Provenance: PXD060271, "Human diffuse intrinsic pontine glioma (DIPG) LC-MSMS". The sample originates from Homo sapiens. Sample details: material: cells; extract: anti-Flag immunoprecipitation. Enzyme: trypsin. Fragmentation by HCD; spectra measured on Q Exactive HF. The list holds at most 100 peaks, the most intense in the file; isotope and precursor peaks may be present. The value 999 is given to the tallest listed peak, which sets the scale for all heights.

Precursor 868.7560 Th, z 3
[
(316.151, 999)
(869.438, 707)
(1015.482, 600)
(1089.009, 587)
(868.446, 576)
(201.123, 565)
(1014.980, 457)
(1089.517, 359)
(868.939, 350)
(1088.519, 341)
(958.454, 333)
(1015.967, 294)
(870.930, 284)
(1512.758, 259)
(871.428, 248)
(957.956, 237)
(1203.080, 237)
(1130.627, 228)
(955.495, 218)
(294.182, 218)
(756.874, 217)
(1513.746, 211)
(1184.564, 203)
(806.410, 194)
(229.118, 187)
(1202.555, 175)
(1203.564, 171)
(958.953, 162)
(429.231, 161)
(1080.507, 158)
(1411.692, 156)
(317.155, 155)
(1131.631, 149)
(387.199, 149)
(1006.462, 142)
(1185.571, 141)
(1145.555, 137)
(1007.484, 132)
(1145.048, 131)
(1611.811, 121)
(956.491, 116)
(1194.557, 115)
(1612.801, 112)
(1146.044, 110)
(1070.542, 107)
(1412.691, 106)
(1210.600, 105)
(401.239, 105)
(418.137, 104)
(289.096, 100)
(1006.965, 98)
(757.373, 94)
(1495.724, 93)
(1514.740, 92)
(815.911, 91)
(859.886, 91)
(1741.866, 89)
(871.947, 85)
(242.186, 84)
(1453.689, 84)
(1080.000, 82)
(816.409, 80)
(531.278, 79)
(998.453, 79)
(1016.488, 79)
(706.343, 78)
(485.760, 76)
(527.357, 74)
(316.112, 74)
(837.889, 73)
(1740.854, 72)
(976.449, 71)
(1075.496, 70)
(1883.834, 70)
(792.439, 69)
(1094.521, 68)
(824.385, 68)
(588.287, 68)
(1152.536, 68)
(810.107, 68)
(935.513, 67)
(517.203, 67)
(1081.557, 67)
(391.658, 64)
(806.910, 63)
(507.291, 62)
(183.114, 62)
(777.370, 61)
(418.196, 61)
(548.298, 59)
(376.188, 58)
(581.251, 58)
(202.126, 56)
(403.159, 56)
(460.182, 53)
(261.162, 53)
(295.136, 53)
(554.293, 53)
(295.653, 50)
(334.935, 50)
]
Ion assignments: 294.18 = y2 +FK; 507.29 = y4 +NV; 792.44 = y6 +RE; 955.50 = y7 +Y; 1070.54 = y8 +D; 1184.56 = y9 +N; 1411.69 = y11 +NL; 706.34 = y11 2+; 1512.76 = y12 +T; 756.87 = y12 2+; 1611.81 = y13 +V; 806.41 = y13 2+; 1740.85 = y14 +E; 870.93 = y14 2+; 957.96 = y15 2+ +C[+71.0371]; 1014.98 = y16 2+ +N; 1088.52 = y17 2+ +F; 1145.05 = y18 2+ +L; 1202.56 = y19 2+ +D; 201.12 = b2 +SL; 316.15 = b3 +D; 429.23 = b4 +L; 1495.72 = y12-NH3; 1006.46 = y16-NH3 2+; 1080.00 = y17-NH3 2+; 183.11 = b2-H2O; 1075.50 = b9-NH3; 976.45 = b16-NH3 2+; 401.24 = a4; 229.12 = LD internal; 289.10 = NC[+71.0371] internal; 376.19 = DLF internal; 418.14 = NC[+71.0371]E internal; 517.20 = NC[+71.0371]EV internal; 202.13 = b2 13C; 317.16 = b3 13C; 757.37 = y12 2+ 13C; 806.91 = y13 2+ 13C; 871.43 = y14 2+ 13C; 956.49 = y7 13C; 958.45 = y15 2+ 13C; 958.95 = y15 2+ 13C2; 1006.97 = y16-NH3 2+ 13C; 1015.48 = y16 2+ 13C; 1080.51 = y17-NH3 2+ 13C; 1145.56 = y18 2+ 13C; 1185.57 = y9 13C; 1412.69 = y11 13C; 1612.80 = y13 13C; 1741.87 = y14 13C
Plausible peptides:
#1 SLDLFNC[+71.0371]EVTNLNDYRENVFK: 90%
Theoretical neutral mass: 2603.2326 Da | Explained intensity: 57% | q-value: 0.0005 | Organism: Homo sapiens | Neutral mass: 2603.246 Da | Stretches of unproven order: S1-L2, N11-L12, R16-E17, N18-V19, F20-K21